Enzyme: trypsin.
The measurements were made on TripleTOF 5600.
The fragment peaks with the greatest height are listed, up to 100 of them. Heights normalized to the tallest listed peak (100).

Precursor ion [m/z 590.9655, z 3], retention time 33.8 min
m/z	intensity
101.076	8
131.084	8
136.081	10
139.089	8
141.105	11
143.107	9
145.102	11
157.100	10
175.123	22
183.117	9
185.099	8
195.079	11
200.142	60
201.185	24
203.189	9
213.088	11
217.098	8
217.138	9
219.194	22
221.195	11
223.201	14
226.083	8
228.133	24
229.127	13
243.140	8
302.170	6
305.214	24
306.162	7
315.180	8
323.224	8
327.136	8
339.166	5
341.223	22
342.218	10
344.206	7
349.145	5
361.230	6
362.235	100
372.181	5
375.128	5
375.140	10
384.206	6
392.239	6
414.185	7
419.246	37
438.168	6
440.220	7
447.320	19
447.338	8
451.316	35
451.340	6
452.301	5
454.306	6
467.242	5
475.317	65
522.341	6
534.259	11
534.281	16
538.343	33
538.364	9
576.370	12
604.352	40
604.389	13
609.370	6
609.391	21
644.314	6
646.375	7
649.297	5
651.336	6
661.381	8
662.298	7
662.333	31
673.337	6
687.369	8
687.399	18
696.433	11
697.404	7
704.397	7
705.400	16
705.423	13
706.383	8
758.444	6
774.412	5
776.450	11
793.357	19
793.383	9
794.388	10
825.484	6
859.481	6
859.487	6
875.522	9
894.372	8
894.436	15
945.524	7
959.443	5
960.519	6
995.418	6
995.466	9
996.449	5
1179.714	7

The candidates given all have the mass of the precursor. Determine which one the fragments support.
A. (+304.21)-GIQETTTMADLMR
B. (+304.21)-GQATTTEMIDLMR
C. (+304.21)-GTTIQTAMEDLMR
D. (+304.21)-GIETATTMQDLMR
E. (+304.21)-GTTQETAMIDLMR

Option D.

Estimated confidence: 0.99
Fragment ions: b1 at 362.235 | b2 at 475.317 | b3 at 604.352 | y3 at 419.246 | y5 at 662.333 | tag ion at 305.214 | a2 at 447.320 | y6 at 793.357 | b4-H2O at 687.399 | y4 at 534.281 | b4 at 705.400 | a3 at 576.370 | b5 at 776.450 | y8 at 995.466 | y2 at 306.162 | b7-H2O at 960.519 | b6-H2O at 859.481 | b5-H2O at 758.444 | y5-H2O at 644.314